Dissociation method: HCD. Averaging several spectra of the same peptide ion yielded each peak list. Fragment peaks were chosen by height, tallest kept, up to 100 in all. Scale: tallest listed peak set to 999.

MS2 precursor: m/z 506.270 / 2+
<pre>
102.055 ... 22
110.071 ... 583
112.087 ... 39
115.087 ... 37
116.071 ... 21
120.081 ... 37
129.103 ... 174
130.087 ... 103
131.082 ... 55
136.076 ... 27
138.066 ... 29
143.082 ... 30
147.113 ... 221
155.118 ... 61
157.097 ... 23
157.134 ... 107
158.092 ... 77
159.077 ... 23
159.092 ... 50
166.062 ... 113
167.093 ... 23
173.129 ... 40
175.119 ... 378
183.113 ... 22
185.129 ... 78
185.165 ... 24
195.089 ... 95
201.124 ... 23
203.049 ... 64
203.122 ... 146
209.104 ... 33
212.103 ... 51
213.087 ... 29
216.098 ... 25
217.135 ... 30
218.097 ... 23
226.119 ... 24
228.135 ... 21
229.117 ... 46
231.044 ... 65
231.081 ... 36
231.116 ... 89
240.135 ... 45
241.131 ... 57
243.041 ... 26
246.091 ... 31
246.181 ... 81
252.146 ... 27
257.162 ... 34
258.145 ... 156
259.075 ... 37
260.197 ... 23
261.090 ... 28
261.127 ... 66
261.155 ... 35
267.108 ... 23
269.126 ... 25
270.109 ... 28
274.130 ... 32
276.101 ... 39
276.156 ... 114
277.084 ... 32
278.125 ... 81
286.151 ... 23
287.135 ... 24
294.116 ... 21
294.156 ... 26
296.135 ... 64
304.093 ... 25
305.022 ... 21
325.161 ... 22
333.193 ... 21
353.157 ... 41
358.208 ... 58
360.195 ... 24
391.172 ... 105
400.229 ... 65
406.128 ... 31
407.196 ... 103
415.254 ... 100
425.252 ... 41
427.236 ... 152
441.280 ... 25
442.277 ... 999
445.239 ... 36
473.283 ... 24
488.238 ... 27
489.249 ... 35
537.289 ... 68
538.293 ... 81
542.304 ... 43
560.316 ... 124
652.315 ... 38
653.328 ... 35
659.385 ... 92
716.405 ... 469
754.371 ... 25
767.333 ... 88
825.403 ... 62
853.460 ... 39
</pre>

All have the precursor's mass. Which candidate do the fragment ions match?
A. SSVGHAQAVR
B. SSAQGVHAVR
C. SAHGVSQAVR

SAHGVSQAVR, listed as C. Matching b and y ions: 3 for A, 1 for B and 10 for C.

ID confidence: very high
Ion assignments:
mz,ion
110.07,immonium H
112.09,immonium R-NH3
131.08,a2
158.09,y1-NH3
159.08,b2
175.12,y1
257.16,y2-NH3
261.13,b6-H2O^2
269.13,int. SQA-H2O
278.13,b3-H2O
287.14,int. SQA
294.16,int. HGV
296.14,b3
325.16,a4
353.16,b4
427.24,y8^2
473.28,y4
542.30,y5-H2O
560.32,y5
659.39,y6
716.41,y7
853.46,y8